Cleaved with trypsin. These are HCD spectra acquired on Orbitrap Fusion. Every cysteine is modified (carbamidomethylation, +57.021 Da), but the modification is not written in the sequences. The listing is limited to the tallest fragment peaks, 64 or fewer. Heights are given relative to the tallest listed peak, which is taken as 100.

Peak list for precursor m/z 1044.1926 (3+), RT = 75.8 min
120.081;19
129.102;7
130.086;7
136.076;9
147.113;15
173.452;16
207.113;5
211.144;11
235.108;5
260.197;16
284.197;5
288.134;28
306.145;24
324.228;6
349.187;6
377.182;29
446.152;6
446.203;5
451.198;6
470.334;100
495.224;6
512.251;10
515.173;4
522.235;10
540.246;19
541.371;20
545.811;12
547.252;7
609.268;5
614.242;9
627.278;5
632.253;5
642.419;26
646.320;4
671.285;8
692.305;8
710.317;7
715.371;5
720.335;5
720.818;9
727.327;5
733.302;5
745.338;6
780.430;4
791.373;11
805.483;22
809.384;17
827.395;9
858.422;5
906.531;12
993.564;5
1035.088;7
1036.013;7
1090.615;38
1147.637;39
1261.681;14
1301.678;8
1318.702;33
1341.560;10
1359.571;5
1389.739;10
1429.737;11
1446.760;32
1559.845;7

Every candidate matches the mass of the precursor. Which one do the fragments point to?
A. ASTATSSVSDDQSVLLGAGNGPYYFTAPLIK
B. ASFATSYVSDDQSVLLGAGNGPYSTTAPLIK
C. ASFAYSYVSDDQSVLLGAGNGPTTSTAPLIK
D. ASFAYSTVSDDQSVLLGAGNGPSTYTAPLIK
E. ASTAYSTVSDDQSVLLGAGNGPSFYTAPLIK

D, namely ASFAYSTVSDDQSVLLGAGNGPSTYTAPLIK. For the b and y ions, the match counts are 5 for A, 19 for B, 9 for C, 23 for D and 6 for E.

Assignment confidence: almost certain
Fragment annotation: 120.081 [F immonium] | 129.102 [y1-H2O] | 130.086 [y1-NH3] | 136.076 [Y immonium] | 147.113 [y1] | 207.113 [internal SF-CO] | 211.144 [internal PL] | 235.108 [internal SF] | 260.197 [y2] | 284.197 [internal LLG] | 288.134 [b3-H2O] | 306.145 [b3] | 324.228 [internal PLI] | 349.187 [a4] | 377.182 [b4] | 446.152 [internal SDDQ] | 470.334 [y4] | 512.251 [a5] | 522.235 [b5-H2O] | 540.246 [b5] | 541.371 [y5] | 545.811 [y10 2+] | 609.268 [b6-H2O] | 627.278 [b6] | 642.419 [y6] | 710.317 [b7-H2O] | 715.371 [y15-NH3 2+] | 780.430 [y16 2+] | 805.483 [y7] | 809.384 [b8-H2O] | 827.395 [b8] | 906.531 [y8] | 993.564 [y9] | 1090.615 [y10] | 1147.637 [y11] | 1261.681 [y12] | 1301.678 [y13-NH3] | 1318.702 [y13] | 1341.560 [b13-H2O] | 1359.571 [b13] | 1389.739 [y14] | 1429.737 [y15-NH3] | 1446.760 [y15] | 1559.845 [y16]